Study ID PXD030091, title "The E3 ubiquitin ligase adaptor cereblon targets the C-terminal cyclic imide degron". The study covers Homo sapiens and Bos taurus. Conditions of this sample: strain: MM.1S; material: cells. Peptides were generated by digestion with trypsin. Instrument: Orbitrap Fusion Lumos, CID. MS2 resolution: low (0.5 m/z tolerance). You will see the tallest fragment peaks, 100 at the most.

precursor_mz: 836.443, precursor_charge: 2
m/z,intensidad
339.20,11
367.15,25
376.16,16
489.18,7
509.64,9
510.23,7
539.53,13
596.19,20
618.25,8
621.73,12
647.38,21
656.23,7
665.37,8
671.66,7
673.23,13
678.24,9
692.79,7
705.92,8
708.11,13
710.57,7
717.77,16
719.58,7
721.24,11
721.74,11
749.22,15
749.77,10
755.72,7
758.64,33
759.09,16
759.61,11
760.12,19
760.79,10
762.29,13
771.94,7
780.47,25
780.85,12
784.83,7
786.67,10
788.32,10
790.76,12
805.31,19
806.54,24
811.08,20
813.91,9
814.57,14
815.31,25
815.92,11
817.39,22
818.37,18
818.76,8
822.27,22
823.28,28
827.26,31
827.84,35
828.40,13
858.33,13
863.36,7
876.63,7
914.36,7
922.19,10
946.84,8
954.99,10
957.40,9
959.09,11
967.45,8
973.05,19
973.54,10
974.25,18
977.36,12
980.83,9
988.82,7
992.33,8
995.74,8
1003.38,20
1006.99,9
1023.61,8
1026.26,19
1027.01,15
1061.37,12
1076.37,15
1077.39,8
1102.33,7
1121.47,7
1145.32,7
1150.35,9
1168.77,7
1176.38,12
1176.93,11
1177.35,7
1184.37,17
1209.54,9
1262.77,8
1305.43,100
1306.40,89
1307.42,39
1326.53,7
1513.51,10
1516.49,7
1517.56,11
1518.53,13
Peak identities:
- 1305.43: y11
- 1306.40: y11 M+1
- 367.15: b1
- 817.39: a5
- 1184.37: b8
- 1061.37: y9
- 339.20: a1
- 914.36: a6
Top hit: (+229.16)-HPFSFPLENQAR - high, 98%
Chemical formula: C74[13C]4H115N20[15N]O20; Theoretical neutral mass: 1670.8732 Da; Matched intensity: 19%; Neutral mass: 1670.871 Da